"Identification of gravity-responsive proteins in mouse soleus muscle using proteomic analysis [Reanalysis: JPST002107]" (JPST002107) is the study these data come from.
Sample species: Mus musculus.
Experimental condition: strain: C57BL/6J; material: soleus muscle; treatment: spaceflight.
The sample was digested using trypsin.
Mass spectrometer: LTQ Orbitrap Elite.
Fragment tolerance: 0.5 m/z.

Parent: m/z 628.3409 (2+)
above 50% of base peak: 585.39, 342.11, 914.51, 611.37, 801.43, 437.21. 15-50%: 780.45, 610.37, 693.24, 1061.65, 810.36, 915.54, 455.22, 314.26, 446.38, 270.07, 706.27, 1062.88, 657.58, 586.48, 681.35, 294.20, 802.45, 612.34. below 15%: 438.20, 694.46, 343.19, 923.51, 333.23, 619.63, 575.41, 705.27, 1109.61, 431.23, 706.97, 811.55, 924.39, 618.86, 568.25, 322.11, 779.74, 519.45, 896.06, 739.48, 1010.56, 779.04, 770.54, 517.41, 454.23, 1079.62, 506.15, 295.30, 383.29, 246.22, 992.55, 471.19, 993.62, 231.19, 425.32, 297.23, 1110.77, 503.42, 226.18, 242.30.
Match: H[+57.0215]FLPEEISVK - about even, 60% or [+57.0215]-HFLPEEISVK - less likely, 25%
Protein: Heat shock protein beta-6 (Hspb6, Q5EBG6)
Location: 82-91
Species: Mus musculus
Ion assignments for the leading candidate:
- 246.22: y2
- 314.26: a2
- 333.23: y3
- 342.11: b2
- 437.21: b3-H2O
- 438.20: b3-H2O 13C
- 446.38: y4
- 455.22: b3
- 575.41: y5
- 619.63: prec-H2O++
- 681.35: b5
- 801.43: y7
- 802.45: y7 13C
- 810.36: b6
- 811.55: b6 13C
- 914.51: y8
- 915.54: y8 13C
- 923.51: b7
- 992.55: b8-H2O
- 1010.56: b8
- 1061.65: y9
- 1109.61: b9
- 1110.77: b9 13C